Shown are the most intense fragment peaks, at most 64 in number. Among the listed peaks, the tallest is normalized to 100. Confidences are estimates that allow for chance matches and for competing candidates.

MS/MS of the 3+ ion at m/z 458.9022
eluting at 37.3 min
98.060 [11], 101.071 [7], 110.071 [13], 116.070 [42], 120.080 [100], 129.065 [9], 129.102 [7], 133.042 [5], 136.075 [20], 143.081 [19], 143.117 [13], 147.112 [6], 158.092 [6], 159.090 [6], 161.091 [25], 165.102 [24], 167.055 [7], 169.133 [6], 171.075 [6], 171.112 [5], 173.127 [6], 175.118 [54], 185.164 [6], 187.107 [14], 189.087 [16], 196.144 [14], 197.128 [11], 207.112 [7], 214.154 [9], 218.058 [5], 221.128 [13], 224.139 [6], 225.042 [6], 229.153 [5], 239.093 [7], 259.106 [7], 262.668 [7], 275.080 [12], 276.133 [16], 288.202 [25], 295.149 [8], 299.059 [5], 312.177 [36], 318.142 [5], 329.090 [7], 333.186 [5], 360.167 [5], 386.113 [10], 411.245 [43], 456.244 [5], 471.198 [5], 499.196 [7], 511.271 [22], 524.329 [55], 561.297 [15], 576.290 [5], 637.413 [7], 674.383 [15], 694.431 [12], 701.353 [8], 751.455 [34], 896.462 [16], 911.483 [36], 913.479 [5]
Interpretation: STFQC(cam)GGILVHR 0.99
Mods: carbamidomethylation on C5; Elemental formula: C59H95N19O17S; Precursor mass error: -1.9 ppm; Explained intensity: 56%; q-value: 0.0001; Protein: Kallikrein-1 (KLK1, P06870); Location: 46-57; Taxon: Homo sapiens; Neutral mass: 1373.685 Da; Order taken from the database: S1-T2, F3-Q4
Fragment assignments: Imm-Q = 101.071 | Imm-H = 110.071 | Imm-F = 120.080 | Imm-C(cam) = 133.042 | internal GI-CO = 143.117 | y1-NH3 = 158.092 | a2 = 161.091 | b2-H2O = 171.075 | internal GI = 171.112 | y1 = 175.118 | b2 = 189.087 | internal C(cam)G = 218.058 | y4++ = 262.668 | internal C(cam)GG = 275.080 | internal FQ = 276.133 | y2-NH3 = 295.149 | y2 = 312.177 | b3-H2O = 318.142 | y3 = 411.245 | y8++ = 456.244 | y4 = 524.329 | y5 = 637.413 | y6 = 694.431 | y7 = 751.455 | y8 = 911.483

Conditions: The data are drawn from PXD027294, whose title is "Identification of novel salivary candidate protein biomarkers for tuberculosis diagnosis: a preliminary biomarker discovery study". Organism(s): Homo sapiens. Sample conditions: material: saliva. Digestion was done with trypsin. Instrument and fragmentation method: Q Exactive, HCD.